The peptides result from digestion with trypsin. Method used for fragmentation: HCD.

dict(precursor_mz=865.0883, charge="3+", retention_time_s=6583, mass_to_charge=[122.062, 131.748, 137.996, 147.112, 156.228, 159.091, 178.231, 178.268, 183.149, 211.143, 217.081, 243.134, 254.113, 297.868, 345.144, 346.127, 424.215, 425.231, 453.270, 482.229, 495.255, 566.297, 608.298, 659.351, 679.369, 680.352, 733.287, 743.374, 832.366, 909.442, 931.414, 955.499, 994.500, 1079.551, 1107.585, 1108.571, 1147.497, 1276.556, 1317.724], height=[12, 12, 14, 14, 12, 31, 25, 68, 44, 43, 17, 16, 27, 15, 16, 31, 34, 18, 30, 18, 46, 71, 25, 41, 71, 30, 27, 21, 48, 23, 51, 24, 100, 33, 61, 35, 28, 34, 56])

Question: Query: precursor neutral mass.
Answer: In daltons, 2592.243, from (m/z − 1.00728) × 3.

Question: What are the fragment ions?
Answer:
147.11	y1+
424.22	y3+
495.26	y4+
566.30	y5+
679.37	y6+
994.50	y8+
1107.59	y9+
1317.72	y11+
659.35	y11++
733.29	b7+
832.37	b8+
931.41	b9+
1147.50	b11+
1276.56	b12+
183.15	PL-CO internal
211.14	PL internal
217.08	SE internal
243.13	IE internal
346.13	SEE internal
453.27	EPLI internal
159.09	imm. W

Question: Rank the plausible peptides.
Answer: ATGQEMDVVSEEPLIEWLAANYK (firm)

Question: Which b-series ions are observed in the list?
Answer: b7, b8, b9, b11 and b12.